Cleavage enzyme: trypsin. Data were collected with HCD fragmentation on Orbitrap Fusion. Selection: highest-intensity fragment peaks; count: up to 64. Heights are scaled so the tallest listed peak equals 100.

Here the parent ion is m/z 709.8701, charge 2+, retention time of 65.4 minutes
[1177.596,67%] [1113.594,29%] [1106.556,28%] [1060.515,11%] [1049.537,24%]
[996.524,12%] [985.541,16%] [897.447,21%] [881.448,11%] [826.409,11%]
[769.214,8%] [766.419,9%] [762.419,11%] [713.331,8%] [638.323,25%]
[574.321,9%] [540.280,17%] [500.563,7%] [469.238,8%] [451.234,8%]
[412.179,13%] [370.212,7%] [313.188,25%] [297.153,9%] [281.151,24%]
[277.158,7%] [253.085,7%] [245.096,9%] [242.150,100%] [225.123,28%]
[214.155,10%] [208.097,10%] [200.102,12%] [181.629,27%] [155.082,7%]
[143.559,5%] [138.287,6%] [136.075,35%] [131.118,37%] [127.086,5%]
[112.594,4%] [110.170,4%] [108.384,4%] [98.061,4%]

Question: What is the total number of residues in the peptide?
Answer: Length: 13 residues.

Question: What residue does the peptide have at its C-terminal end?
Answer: Valine (V).

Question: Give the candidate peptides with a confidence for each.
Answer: IQAGPADKPM[Oxidation]IYV (0.98)

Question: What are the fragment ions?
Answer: 127.086: internal-GP-CO, 136.075: Imm-Y, 155.082: internal-GP, 200.102: internal-QA, 214.155: a2, 225.123: b2-NH3, 242.150: b2, 245.096: internal-PM[Oxidation], 277.158: internal-IY, 281.151: y2, 313.188: b3, 370.212: b4, 574.321: y5-CH4SO, 638.323: y5, 766.419: y6, 881.448: y7, 985.541: y9-CH4SO, 1049.537: y9, 1106.556: y10, 1113.594: y11-CH4SO, 1177.596: y11

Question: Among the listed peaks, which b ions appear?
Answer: b2, b3 and b4.

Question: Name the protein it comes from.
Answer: Heat shock 70 kDa protein 1 (HSP70-1, P22953), residues 97 to 109 (shared; other genes: 1).

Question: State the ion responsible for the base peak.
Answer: Identity of m/z 242.150: b2 - the first 2 residues (IQ), charge 1+.